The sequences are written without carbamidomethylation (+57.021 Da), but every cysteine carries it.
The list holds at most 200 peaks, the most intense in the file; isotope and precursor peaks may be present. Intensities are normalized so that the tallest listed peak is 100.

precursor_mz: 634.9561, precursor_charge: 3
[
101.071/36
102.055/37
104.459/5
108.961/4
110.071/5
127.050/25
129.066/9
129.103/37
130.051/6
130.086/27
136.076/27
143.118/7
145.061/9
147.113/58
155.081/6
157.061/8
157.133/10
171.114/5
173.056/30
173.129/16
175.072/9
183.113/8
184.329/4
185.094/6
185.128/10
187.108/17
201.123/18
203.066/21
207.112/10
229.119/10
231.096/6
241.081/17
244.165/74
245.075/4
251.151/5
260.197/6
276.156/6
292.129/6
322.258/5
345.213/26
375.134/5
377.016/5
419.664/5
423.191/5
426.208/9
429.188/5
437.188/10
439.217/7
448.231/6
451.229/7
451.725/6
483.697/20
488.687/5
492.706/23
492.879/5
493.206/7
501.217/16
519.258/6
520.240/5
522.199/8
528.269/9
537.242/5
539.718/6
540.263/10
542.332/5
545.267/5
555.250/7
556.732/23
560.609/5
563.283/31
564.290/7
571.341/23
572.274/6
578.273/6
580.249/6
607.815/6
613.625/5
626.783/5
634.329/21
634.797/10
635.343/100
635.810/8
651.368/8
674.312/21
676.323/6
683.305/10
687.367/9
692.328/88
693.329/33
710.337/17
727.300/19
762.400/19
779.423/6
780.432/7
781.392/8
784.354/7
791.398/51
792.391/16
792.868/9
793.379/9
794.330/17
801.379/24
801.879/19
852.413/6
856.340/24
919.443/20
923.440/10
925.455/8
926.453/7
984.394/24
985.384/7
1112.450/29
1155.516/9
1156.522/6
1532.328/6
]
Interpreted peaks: 101.071 -> Imm-Q, 102.055 -> Imm-E, 129.103 -> y1-H2O, 130.086 -> y1-NH3, 145.061 -> a1, 147.113 -> y1, 173.056 -> b1, 201.123 -> int. VE-CO, 229.119 -> int. VE, 244.165 -> y2, 245.075 -> int. DE, 345.213 -> y3, 419.664 -> b7-H2O++, 426.208 -> int. PRGD, 451.229 -> y8-H2O++, 483.697 -> b8-H2O++, 492.706 -> b8++, 493.206 -> b8++ iso1, 537.242 -> b4-H2O, 545.267 -> y5-H2O, 555.250 -> b4, 556.732 -> b9++, 563.283 -> y5, 564.290 -> y5 iso1, 674.312 -> y6-H2O, 683.305 -> int. PRGDEQ, 692.328 -> y6, 693.329 -> y6 iso1, 727.300 -> b6, 791.398 -> y7, 792.868 -> y14-NH3++, 801.379 -> y14++, 801.879 -> y14++ iso1, 856.340 -> b7, 919.443 -> y8, 984.394 -> b8, 1112.450 -> b9
Peptide: (+43.01)-EEPRGDEQQVESMTPK
Probability correct: 99%
Modifications: carbamylation on the N-terminus
Theoretical neutral mass: 1901.8425 Da
Intensity explained: 53%
Backbone bonds with an ion: 12 of 15
From protein: Elongation factor-like GTPase 1 (EFL1, Q7Z2Z2)
Position in protein: 478-493
Protein's organism: Homo sapiens
Measured neutral mass: 1901.846 Da
Stretches of unproven order: P3-R4, G5-D6, S12-M13

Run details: Sample: Homo sapiens. Sample details: material: colorectal tissue, microdissected cells (FFPE); clinical group: adenoma. Dissociation method: HCD.